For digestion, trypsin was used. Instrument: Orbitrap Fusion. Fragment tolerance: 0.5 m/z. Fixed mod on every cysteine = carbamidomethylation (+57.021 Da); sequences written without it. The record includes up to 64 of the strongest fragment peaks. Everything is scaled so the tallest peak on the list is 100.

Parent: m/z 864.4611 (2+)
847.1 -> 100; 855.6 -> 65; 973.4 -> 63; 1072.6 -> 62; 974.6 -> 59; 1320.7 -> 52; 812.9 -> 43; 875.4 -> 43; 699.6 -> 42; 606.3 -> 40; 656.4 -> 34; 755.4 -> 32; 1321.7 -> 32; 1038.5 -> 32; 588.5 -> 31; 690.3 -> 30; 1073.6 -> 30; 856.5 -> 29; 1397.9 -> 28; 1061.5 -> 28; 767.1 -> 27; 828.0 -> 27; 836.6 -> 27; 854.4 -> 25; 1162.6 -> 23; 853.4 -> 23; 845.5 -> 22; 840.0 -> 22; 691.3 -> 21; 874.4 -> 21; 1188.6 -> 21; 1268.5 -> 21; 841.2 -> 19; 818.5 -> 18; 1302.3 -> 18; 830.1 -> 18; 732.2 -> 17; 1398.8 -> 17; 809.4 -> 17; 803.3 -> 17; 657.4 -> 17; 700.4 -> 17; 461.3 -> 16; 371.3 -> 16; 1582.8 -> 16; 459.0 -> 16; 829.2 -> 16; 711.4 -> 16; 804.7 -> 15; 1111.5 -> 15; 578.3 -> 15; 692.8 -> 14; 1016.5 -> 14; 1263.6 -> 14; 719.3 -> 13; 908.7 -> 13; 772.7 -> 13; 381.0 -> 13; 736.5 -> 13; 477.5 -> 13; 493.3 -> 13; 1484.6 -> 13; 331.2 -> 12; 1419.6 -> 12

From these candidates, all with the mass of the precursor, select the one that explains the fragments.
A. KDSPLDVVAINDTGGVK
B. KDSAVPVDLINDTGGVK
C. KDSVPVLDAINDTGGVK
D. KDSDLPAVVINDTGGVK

It's A: KDSPLDVVAINDTGGVK.

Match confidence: almost certain
Marked peaks:
ion	m/z
precursor-H2O²⁺	855.6
y10	973.4
y11	1072.6
y14²⁺	699.6
b6	656.4
b7	755.4
b10	1038.5
y7	690.3
y11+i	1073.6
y14	1397.9
b8	854.4
y9	874.4
y14+i	1398.8
y8	803.3
b6+i	657.4
y5	461.3
y16-NH3	1582.8
y15	1484.6
b3	331.2